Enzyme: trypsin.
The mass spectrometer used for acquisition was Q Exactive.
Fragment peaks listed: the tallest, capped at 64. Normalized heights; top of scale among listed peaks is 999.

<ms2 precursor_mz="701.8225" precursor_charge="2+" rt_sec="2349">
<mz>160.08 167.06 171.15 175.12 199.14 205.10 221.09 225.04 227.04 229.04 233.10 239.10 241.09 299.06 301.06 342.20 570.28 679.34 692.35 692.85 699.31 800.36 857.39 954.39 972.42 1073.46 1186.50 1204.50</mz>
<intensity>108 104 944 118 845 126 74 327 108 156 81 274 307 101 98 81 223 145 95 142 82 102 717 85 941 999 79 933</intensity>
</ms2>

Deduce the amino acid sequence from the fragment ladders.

The 2+ precursor at m/z 701.8225 corresponds to a neutral mass of 1401.630 Da.

y ions in order from the C-terminus, measured from water plus a proton (19.018):
y1 175.12: +156.10 = R
y? 570.28: +395.16 = an unassigned stretch
y? 699.31: +129.03 = E
y? 800.36: +101.05 = T
y? 857.39: +57.03 = G
y? 972.42: +115.03 = D
y? 1073.46: +101.04 = T
y? 1204.50: +131.04 = M
From the last y ion up to MH+: 198.14 = a mass that would fit V + V

What the steps support is [198.14]MTDGTE[395.16]R; they leave the rest open.

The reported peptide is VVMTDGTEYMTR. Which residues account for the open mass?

VV weighs 198.137, for the gap of 198.14.
YMT weighs 395.151, for the gap of 395.16.
Whole peptide: calculated 1401.627 Da, measured 1401.630.

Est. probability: 99%
Fragment ions:
175.12 → y1
570.28 → y4
699.31 → y5
800.36 → y6
857.39 → y7
972.42 → y8
1073.46 → y9
1204.50 → y10
199.14 → b2
954.39 → y8-H2O
1186.50 → y10-H2O
171.15 → a2
205.10 → internal MT-CO
233.10 → internal MT